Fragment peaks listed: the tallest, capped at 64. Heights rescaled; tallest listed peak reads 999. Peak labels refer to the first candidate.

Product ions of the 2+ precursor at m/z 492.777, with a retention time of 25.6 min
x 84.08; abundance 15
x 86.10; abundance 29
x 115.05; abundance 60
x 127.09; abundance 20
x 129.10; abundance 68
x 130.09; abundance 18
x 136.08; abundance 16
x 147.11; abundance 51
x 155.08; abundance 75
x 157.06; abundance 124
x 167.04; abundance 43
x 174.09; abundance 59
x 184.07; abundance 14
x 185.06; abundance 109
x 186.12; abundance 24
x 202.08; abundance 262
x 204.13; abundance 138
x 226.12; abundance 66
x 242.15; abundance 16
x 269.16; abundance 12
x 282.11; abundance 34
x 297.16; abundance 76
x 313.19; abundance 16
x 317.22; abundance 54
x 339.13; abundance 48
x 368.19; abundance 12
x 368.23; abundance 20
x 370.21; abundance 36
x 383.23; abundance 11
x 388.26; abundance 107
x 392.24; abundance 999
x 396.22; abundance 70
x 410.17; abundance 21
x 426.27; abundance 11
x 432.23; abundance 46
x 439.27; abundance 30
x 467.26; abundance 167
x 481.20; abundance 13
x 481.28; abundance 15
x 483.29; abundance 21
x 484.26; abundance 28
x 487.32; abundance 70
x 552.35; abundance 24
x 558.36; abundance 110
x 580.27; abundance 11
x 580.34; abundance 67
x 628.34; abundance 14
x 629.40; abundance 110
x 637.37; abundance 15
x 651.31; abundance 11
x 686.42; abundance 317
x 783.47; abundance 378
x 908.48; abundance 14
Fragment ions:
84.08 immonium K-17
86.10 immonium L/I
127.09 internal PG-28
129.10 y1-18
130.09 y1-17
147.11 y1
155.08 internal PG
174.09 a2
184.07 b2-18
185.06 b2-17
186.12 y2-18
202.08 b2
204.13 y2
226.12 internal PGA
242.15 internal AAV
282.11 b3-17
297.16 internal PGAA
313.19 internal AAVA
317.22 y3
339.13 b4-17
388.26 y4
392.24 y9^2
396.22 internal PGAAV
410.17 b5-17
467.26 internal PGAAVA
481.20 b6-17
484.26 prec-17^2
487.32 y5
558.36 y6
580.27 b7-17
629.40 y7
651.31 b8-17
686.42 y8
783.47 y9
Candidates, best first:
#1 SNPGAAVAIGK, probability 98%
Modifications: none | Formula: C42H73N13O14 | Theoretical neutral mass: 983.5400 Da | Share of listed intensity explained: 86% | Bond coverage: 9 of 10 | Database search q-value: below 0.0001 | Order not fixed by the main ion series: S1-N2

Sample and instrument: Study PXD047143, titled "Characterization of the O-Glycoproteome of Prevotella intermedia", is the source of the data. Biological source: Prevotella intermedia ATCC 25611 = DSM 20706. The sample was digested using trypsin. Spectra from Orbitrap Fusion Lumos.